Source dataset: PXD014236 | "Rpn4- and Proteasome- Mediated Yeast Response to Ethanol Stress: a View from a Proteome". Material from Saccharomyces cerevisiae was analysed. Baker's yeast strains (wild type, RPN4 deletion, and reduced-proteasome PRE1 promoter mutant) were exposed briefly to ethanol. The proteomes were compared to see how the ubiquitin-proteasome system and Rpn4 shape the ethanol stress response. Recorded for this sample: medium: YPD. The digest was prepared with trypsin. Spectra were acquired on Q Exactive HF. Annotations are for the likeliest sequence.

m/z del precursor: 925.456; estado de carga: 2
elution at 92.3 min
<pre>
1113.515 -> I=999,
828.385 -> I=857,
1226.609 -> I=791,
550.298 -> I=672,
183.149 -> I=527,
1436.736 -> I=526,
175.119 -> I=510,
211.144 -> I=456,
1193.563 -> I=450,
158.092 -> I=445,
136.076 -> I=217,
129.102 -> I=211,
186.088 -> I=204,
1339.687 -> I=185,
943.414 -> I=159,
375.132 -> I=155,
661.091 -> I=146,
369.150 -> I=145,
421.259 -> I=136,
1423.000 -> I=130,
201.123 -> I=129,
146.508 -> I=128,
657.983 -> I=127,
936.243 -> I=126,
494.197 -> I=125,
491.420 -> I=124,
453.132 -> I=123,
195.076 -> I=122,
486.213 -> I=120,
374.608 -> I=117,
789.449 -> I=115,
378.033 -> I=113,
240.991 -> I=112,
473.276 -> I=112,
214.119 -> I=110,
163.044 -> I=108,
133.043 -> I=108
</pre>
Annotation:
imm Y 136.076
a2 158.092
y1 175.119
int. PI-28 183.149
b2 186.088
int. PI 211.144
y3 421.259
b5-17 494.197
y4 550.298
y6 828.385
y7 943.414
y9 1113.515
y10 1226.609
y11 1339.687
y12 1436.736
Best match: NANNPILGLDYDEFVR
Posterior probability: 0.99
Modifications: none | Molecular formula: C82H124N22O27 | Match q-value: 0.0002 | Neutral mass: 1848.897 Da